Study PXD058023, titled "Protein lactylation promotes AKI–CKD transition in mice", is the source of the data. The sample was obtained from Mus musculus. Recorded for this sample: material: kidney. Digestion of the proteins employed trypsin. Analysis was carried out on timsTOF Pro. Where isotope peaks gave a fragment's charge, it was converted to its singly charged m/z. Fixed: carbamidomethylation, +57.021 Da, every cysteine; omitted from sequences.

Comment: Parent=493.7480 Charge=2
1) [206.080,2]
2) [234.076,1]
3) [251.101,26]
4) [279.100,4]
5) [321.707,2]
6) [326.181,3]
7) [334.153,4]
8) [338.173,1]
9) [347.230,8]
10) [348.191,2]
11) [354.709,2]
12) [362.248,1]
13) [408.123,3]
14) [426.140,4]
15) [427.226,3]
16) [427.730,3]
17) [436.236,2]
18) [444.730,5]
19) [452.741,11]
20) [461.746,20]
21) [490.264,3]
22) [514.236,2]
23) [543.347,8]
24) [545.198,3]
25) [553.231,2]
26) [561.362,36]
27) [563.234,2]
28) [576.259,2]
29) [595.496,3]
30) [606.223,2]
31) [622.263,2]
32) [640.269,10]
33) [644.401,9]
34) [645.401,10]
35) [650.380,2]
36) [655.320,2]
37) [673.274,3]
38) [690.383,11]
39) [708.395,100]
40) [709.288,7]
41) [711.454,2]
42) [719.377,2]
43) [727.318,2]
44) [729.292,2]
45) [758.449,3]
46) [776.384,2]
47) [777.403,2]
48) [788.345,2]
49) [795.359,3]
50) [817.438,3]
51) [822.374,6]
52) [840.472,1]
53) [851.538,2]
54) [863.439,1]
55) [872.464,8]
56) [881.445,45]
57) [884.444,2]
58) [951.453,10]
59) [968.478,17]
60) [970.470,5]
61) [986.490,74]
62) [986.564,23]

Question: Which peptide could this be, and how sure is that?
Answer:
- DYM(ox)K(hib)SLK: probable

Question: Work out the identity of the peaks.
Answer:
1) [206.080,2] [n/a]
2) [234.076,1] [n/a]
3) [251.101,26] [a2]
4) [279.100,4] [b2]
5) [321.707,2] [n/a]
6) [326.181,3] [n/a]
7) [334.153,4] [n/a]
8) [338.173,1] [n/a]
9) [347.230,8] [y3]
10) [348.191,2] [n/a]
11) [354.709,2] [y5(2+)]
12) [362.248,1] [n/a]
13) [408.123,3] [b3-H2O]
14) [426.140,4] [b3]
15) [427.226,3] [y6-H2O(2+)]
16) [427.730,3] [y6-NH3(2+)]
17) [436.236,2] [y6(2+)]
18) [444.730,5] [n/a]
19) [452.741,11] [n/a]
20) [461.746,20] [n/a]
21) [490.264,3] [n/a]
22) [514.236,2] [n/a]
23) [543.347,8] [y4-H2O]
24) [545.198,3] [n/a]
25) [553.231,2] [n/a]
26) [561.362,36] [y4]
27) [563.234,2] [n/a]
28) [576.259,2] [n/a]
29) [595.496,3] [n/a]
30) [606.223,2] [n/a]
31) [622.263,2] [b4-H2O]
32) [640.269,10] [b4]
33) [644.401,9] [y5-CH4SO]
34) [645.401,10] [n/a]
35) [650.380,2] [n/a]
36) [655.320,2] [n/a]
37) [673.274,3] [n/a]
38) [690.383,11] [y5-H2O]
39) [708.395,100] [y5]
40) [709.288,7] [b5-H2O]
41) [711.454,2] [n/a]
42) [719.377,2] [n/a]
43) [727.318,2] [n/a]
44) [729.292,2] [n/a]
45) [758.449,3] [n/a]
46) [776.384,2] [b6-CH4SO]
47) [777.403,2] [n/a]
48) [788.345,2] [n/a]
49) [795.359,3] [n/a]
50) [817.438,3] [n/a]
51) [822.374,6] [b6-H2O]
52) [840.472,1] [n/a]
53) [851.538,2] [n/a]
54) [863.439,1] [n/a]
55) [872.464,8] [n/a]
56) [881.445,45] [n/a]
57) [884.444,2] [n/a]
58) [951.453,10] [n/a]
59) [968.478,17] [n/a]
60) [970.470,5] [n/a]
61) [986.490,74] [precursor]
62) [986.564,23] [n/a]

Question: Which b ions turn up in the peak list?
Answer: b2, b3 and b4.

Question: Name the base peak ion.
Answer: The peak at m/z 708.395 belongs to y5, i.e. the last 5 residues (MKSLK), charge 1+.